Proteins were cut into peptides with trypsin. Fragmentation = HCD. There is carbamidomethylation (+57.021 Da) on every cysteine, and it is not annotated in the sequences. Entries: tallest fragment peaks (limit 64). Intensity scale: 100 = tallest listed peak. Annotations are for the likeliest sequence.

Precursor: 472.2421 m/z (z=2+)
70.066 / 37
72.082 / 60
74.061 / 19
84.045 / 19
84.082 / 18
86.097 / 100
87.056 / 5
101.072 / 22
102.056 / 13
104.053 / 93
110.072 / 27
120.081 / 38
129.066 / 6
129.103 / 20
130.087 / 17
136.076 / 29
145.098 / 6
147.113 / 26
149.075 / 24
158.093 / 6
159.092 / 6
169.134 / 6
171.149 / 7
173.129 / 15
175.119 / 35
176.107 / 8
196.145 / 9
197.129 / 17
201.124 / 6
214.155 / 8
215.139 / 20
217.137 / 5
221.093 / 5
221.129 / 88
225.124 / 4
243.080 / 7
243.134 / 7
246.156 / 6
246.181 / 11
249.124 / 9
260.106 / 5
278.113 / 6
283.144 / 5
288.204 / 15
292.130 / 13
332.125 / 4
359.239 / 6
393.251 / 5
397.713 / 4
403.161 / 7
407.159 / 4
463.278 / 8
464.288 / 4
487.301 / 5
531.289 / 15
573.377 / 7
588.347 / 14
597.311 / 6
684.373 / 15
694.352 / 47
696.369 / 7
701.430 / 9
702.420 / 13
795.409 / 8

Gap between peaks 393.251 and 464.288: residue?
A residue mass of 71.037, that of alanine (A), matches the observed gap of 71.037.

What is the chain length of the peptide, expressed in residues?
Peptide length = 8 residues.

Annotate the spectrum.
y1 +K at 147.11 | y2 +V at 246.18 | y3 +F at 393.25 | y4 +A at 464.29 | y6 +GY at 684.37 | b2 +MQ at 260.11 | y1-H2O at 129.10 | y1-NH3 at 130.09 | y7-NH3 at 795.41 | b2-NH3 at 243.08 | int. GYA at 292.13 | V immonium at 72.08 | Q-NH3 immonium at 84.05 | K-NH3 immonium at 84.08 | Q immonium at 101.07 | M immonium at 104.05 | F immonium at 120.08 | Y immonium at 136.08

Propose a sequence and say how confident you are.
{"MQGYAFVK": "very strong, 98%"}

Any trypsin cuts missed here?
Zero missed sites.

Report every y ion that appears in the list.
y1, y2, y3, y4 and y6.

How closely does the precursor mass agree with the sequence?
Calculation gives m/z 472.2389, hence an error of +6.7 ppm.

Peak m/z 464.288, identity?
Ion y4 is the peak at m/z 464.288: the last 4 residues (AFVK), charge 1+.